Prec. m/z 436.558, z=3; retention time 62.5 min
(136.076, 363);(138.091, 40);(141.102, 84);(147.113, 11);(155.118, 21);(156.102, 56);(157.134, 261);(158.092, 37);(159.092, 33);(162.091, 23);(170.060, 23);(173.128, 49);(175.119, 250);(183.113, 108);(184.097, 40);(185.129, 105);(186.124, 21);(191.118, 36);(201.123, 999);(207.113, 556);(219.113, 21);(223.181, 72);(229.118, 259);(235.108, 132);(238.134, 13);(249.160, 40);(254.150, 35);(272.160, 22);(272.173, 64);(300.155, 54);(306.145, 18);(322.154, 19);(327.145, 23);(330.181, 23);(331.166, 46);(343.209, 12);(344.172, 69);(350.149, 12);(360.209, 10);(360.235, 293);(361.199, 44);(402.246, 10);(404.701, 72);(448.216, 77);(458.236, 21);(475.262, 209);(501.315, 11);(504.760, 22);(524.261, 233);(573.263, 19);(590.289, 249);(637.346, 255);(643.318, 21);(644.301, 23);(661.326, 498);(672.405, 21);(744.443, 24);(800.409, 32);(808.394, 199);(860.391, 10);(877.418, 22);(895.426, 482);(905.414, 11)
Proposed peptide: DLALSFADDGKR
Chance of being right: 0.99
Molecular formula: C56H90N16O20
Explained intensity: 73%
Bonds covered: 9 of 11
Protein: DUF1995 domain-containing protein (KK1_003173, A0A151SQA7)
Position in protein: 201-212
Taxon: Cajanus cajan
Order not shown by the fragments: D1-L2, G10-K11
Peak identities: LA-28 internal 157.134 | y1-17 158.092 | y1 175.119 | LA internal 185.129 | GK internal 186.124 | FA-28 internal 191.118 | a2 201.123 | SF-28 internal 207.113 | FA internal 219.113 | b2 229.118 | SF internal 235.108 | y4^2 238.134 | a3 272.160 | b3 300.155 | SFA internal 306.145 | y6^2 331.166 | y3-17 343.209 | y3 360.235 | y7^2 404.701 | y8^2 448.216 | y4-17 458.236 | y4 475.262 | y9^2 504.760 | y5-17 573.263 | y5 590.289 | y6-18 643.318 | y6-17 644.301 | y6 661.326 | y7 808.394 | y8-18 877.418 | y8 895.426

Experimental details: The sample was obtained from Cajanus cajan. Experimental condition: material: leaf. The sample was digested using trypsin. Source instrument: Q Exactive HF.